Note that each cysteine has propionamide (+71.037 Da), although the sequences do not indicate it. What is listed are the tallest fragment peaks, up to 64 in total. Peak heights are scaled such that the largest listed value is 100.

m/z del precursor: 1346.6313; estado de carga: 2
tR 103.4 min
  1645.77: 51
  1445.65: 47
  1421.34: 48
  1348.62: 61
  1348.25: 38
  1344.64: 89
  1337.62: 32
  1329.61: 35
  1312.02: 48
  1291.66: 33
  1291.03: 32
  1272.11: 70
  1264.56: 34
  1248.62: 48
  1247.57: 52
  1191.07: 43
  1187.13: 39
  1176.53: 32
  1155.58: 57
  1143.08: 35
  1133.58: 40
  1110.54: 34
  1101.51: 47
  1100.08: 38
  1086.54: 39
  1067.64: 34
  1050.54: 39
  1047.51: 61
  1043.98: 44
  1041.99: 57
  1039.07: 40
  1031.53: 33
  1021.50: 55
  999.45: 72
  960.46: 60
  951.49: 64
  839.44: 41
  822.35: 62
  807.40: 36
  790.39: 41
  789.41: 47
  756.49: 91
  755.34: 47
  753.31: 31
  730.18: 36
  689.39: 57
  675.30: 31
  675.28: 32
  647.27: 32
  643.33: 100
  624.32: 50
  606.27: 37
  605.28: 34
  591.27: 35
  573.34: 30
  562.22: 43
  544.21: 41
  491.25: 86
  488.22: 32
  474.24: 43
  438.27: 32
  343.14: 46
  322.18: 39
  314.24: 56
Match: MGMEAVMALLEATPDTPACVVTLSGN 30% or anything else 70%
Observed mass: 2691.248 Da
Fragment assignments:
mz,ion
491.25,y5
689.39,y7
1031.53,y10
1047.51,b10
1176.53,b11
1247.57,b12
1337.62,precursor-H2O^2+
1344.64,y13
1348.62,b13
1645.77,y16

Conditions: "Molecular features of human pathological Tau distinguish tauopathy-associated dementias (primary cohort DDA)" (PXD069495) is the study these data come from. The sample was sourced from Homo sapiens. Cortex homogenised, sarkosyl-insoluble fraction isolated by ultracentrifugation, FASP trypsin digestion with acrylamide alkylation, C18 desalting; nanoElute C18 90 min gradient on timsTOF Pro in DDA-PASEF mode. Proteins were proteolysed with trypsin. Data were collected on timsTOF Pro.